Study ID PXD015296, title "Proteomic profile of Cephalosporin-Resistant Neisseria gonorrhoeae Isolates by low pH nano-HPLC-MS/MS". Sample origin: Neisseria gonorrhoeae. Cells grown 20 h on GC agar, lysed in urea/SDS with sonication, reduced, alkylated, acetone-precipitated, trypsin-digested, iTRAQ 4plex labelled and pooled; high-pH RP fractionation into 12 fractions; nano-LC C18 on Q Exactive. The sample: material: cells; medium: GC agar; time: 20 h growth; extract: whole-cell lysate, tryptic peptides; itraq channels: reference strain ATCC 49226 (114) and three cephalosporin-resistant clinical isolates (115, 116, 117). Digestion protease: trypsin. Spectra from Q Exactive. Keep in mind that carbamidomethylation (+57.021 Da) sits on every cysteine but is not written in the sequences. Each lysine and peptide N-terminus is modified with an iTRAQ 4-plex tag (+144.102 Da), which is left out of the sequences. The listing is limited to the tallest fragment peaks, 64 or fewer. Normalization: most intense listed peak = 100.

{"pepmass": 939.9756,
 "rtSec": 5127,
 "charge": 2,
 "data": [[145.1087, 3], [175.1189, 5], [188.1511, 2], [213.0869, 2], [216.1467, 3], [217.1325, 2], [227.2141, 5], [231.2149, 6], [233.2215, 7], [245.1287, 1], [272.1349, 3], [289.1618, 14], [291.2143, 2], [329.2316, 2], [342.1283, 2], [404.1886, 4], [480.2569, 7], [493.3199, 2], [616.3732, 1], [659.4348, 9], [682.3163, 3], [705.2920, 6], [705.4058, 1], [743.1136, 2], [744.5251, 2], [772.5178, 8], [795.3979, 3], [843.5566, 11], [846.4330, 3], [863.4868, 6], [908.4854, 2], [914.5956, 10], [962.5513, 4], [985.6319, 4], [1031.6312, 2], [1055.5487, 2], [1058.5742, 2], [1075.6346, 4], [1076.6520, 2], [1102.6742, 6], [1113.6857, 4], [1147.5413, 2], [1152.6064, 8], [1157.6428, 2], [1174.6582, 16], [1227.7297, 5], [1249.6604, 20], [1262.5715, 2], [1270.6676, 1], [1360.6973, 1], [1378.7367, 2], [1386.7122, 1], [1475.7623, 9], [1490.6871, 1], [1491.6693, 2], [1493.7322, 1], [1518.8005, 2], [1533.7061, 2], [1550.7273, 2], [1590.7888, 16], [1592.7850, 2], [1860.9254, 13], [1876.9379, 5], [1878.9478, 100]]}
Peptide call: ALPAGALVSLDWDDNR with a sodium ion in place of a proton (+21.982 Da) (unlocalised)
How sure: 40%
Competing matches: none
Precursor neutral mass: 1877.937 Da
Fragment assignments: {"y1": 175.1189, "y2": 289.1618, "y3": 404.1886, "y5": 705.2920, "y14": 1550.7273, "b1": 216.1467, "b2": 329.2316, "b11": 1174.6582, "b13": 1475.7623, "b14": 1590.7888, "y2-NH3": 272.1349, "y14-NH3": 1533.7061, "a1": 188.1511, "precursor": 1878.9478, "intact tag": 145.1087}